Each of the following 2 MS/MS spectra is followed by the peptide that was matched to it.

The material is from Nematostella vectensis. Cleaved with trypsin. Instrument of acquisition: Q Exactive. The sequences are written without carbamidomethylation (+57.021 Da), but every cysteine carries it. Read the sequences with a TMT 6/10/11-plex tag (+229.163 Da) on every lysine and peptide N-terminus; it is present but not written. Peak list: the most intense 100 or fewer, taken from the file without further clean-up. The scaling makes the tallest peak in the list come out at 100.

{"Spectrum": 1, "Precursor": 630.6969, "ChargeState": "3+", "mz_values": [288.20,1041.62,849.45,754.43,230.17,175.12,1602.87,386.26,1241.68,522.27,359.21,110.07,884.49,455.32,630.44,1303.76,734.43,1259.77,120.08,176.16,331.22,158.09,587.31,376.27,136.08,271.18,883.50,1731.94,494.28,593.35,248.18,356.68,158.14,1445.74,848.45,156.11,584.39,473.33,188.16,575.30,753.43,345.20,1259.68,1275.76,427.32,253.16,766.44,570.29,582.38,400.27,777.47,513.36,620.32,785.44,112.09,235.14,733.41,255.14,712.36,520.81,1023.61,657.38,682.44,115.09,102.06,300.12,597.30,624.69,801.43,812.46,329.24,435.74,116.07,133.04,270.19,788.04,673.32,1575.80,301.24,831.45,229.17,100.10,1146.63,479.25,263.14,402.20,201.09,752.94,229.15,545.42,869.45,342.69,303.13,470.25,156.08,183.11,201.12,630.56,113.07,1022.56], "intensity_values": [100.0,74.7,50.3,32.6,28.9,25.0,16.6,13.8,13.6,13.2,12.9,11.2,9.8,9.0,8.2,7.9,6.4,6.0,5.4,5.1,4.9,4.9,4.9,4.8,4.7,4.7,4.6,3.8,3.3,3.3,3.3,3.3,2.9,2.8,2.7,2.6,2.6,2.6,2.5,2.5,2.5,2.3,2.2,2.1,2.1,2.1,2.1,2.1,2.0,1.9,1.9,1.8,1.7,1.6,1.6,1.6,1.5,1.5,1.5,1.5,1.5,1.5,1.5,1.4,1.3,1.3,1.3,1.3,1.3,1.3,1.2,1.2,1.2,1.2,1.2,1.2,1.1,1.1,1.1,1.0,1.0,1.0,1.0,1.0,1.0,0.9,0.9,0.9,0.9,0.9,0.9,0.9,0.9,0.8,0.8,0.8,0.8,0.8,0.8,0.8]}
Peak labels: 175.12 y1, 288.20 y2, 587.31 y5, 1041.62 y7, 766.44 y11^2, 359.21 b1, 522.27 b2, 734.43 b4, 849.45 b5, 1303.76 b7, 1602.87 b10, 158.09 y1-NH3, 270.19 y2-H2O, 271.18 y2-NH3, 570.29 y5-NH3, 1023.61 y7-H2O, 831.45 b5-H2O, 331.22 a1, 494.28 a2, 593.35 a3, 1275.76 a7, 624.69 precursor-H2O^3, 235.14 int(YV-CO), 263.14 int(YV), 300.12 int(PSD), 427.32 int(PK-CO), 455.32 int(PK), 657.38 int(KPSD), 754.43 int(PKPSD), 102.06 imm. E, 112.09 imm. R-NH3, 136.08 imm. Y, 230.17 intact tag
Putative IDs: {"EYVLDPKPSDLR": "highly likely"}
Monoisotopic mass: 1889.0664 Da | Cleavages seen: 7 of 11 | Source protein: RAVE complex protein Rav1 C-terminal domain-containing protein (NEMVEDRAFT_v1g205527, A7S1Y0) | Precursor neutral mass: 1889.069 Da

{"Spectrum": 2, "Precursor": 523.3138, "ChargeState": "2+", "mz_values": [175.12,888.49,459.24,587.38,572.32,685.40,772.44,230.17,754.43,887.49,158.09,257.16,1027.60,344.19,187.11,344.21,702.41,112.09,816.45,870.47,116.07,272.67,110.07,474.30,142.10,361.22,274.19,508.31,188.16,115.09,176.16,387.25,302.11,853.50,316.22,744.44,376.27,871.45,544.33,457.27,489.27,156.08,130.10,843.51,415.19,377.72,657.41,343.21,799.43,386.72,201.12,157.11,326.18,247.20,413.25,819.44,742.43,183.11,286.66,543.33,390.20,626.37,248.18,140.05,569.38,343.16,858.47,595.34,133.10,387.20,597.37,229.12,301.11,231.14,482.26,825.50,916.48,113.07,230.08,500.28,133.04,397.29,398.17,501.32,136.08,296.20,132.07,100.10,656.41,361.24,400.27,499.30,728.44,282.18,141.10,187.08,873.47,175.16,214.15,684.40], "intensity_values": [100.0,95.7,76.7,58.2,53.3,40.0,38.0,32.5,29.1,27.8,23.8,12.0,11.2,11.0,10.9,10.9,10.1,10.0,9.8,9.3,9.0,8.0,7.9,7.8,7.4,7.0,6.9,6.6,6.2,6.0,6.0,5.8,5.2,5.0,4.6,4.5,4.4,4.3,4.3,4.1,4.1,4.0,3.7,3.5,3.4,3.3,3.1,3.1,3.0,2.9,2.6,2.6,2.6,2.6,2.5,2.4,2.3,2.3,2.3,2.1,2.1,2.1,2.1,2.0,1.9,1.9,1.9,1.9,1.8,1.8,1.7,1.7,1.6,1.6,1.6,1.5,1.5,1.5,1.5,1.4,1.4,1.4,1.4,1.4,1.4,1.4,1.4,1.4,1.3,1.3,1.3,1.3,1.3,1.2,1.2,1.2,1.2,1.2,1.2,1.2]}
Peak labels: 175.12 y1, 274.19 y2, 361.22 y3, 474.30 y4, 587.38 y5, 702.41 y6, 344.21 b1, 459.24 b2, 572.32 b3, 685.40 b4, 772.44 b5, 157.11 y1-H2O, 158.09 y1-NH3, 257.16 y2-NH3, 343.21 y3-H2O, 344.19 y3-NH3, 457.27 y4-NH3, 569.38 y5-H2O, 684.40 y6-H2O, 754.43 b5-H2O, 853.50 b6-H2O, 316.22 a1, 544.33 a3, 657.41 a4, 744.44 a5, 183.11 int(LS-H2O), 187.11 int(SV), 201.12 int(LS), 229.12 int(DI), 112.09 imm. R-NH3, 230.17 intact tag
Putative IDs: {"NDILSVR": "highly likely"}
Monoisotopic mass: 1044.6130 Da | Cleavages seen: 6 of 6 | Source protein: Laminin subunit beta-1 (NEMVEDRAFT_v1g187372, A7S9X8) | Precursor neutral mass: 1044.613 Da